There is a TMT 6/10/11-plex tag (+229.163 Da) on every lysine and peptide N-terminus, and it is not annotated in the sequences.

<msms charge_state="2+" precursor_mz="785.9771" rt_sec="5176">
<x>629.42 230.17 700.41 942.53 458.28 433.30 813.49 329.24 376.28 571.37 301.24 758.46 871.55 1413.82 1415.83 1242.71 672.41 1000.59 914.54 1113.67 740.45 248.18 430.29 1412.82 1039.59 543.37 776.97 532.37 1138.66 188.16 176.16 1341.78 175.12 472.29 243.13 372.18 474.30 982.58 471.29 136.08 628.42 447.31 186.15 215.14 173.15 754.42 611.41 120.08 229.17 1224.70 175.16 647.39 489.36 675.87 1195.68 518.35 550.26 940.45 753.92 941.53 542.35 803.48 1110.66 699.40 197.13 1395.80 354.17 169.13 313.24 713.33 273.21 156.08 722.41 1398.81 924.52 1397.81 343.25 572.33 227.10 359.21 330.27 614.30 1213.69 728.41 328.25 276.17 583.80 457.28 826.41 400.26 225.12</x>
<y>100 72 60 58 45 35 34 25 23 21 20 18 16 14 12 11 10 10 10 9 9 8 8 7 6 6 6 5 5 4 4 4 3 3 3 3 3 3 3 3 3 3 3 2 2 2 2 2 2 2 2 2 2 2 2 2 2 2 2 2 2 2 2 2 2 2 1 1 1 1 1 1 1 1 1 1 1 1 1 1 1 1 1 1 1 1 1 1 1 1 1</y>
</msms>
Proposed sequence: VELELEPVGK (very strong)
Theoretical neutral mass: 1569.9384 Da | Error: +0.8 ppm | Intensity explained: 83% | Bonds covered: 9 of 9 | From protein: Phosphatidylinositol 4-phosphate 5-kinase type-1 sktl (sktl, Q9W2R3) | Organism: Drosophila melanogaster | Observed mass: 1569.940 Da
Marked peaks: 629.42: y4 | 230.17: whole tag | 700.41: b4 | 942.53: b6 | 458.28: b2 | 433.30: y2 | 813.49: b5 | 329.24: b1 | 376.28: y1 | 571.37: b3 | 301.24: a1 | 758.46: y5 | 871.55: y6 | 1242.71: y9 | 672.41: a4 | 1000.59: y7 | 914.54: a6 | 1113.67: y8 | 740.45: y5-18 | 430.29: a2 | 1039.59: b7 | 543.37: a3 | 776.97: precursor-18(2+) | 532.37: y3 | 1138.66: b8 | 243.13: EL internal | 372.18: ELE internal | 982.58: y7-18 | 215.14: EL-28 internal | 611.41: y4-18 | 1224.70: y9-18 | 1195.68: b9 | 1110.66: a8 | 197.13: PV internal | 354.17: ELE-18 internal | 169.13: PV-28 internal | 924.52: b6-18 | 227.10: EP internal | 225.12: EL-18 internal

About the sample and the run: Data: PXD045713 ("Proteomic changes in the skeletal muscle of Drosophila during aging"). Species: Drosophila melanogaster. Recorded for this sample: run type: fraction series; strain: w1118; material: thorax (skeletal muscle), male; mixed conditions: age 1 week and 8 weeks; fraction: 13. The sample was digested using trypsin. Spectra from Orbitrap Fusion, fragmentation method HCD.